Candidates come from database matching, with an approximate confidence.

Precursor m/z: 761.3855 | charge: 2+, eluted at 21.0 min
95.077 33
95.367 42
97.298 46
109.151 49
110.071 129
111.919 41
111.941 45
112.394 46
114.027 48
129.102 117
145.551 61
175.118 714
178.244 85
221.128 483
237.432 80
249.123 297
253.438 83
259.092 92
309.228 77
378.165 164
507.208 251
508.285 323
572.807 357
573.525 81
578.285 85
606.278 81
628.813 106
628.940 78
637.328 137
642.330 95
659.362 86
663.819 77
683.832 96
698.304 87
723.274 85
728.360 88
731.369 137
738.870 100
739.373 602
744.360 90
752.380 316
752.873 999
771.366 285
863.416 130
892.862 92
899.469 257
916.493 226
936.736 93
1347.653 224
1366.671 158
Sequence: TFEEVKEEQARR
Est. probability: 0.99
Other contenders: none
Modifications: none | Chemical formula: C64H104N20O23 | Error: -1.2 ppm | Matched intensity: 67% | Observed mass: 1520.756 Da
Explained peaks:
* 752.873 = parent-NH3++
* 175.118 = y1
* 221.128 = a2
* 572.807 = y9++
* 508.285 = y8++
* 752.380 = parent-H2O++
* 249.123 = b2
* 771.366 = y6-NH3
* 899.469 = y7-NH3
* 507.208 = b4
* 916.493 = y7
* 1347.653 = b11
* 378.165 = b3
* 637.328 = y10++
* 863.416 = b7
* 628.813 = y10-NH3++
* 642.330 = y5-NH3
* 259.092 = int(EE)
* 659.362 = y5
* 578.285 = a5
* 606.278 = b5

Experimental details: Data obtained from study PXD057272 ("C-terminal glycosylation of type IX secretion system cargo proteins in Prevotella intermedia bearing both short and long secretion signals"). The analysed material came from Prevotella intermedia ATCC 25611 = DSM 20706. The sample: strain: ATCC 25611; medium: brain-heart infusion and tryptic soy broth with hemin, vitamin K and cysteine; time: 24 h growth. Enzyme used for proteolysis: trypsin. MS used: Orbitrap Fusion Lumos.